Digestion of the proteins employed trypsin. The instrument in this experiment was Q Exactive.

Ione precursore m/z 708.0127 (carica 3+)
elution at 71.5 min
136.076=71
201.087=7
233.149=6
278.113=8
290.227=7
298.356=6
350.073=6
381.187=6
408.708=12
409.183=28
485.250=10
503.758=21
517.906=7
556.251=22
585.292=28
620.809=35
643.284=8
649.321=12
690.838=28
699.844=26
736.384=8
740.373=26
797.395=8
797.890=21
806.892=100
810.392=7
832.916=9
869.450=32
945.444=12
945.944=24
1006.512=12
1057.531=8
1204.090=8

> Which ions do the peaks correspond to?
{"y2": 233.149, "y13++": 740.373, "b2": 201.087, "b4": 409.183, "b5": 556.251, "b6": 643.284, "b8": 869.450, "b9": 1006.512, "b9++": 503.758, "b10++": 585.292, "b11++": 620.809, "b12++": 649.321, "b13++": 699.844, "b15++": 806.892, "b17++": 945.444, "b13-H2O++": 690.838, "b15-H2O++": 797.890, "a4": 381.187, "internal YN": 278.113, "internal HFSL": 485.250, "imm(Y)": 136.076, "b17++ isotope": 945.944}

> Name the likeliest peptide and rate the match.
AEAHFSLIHYAGTVDYNIT
Estimated confidence: 0.99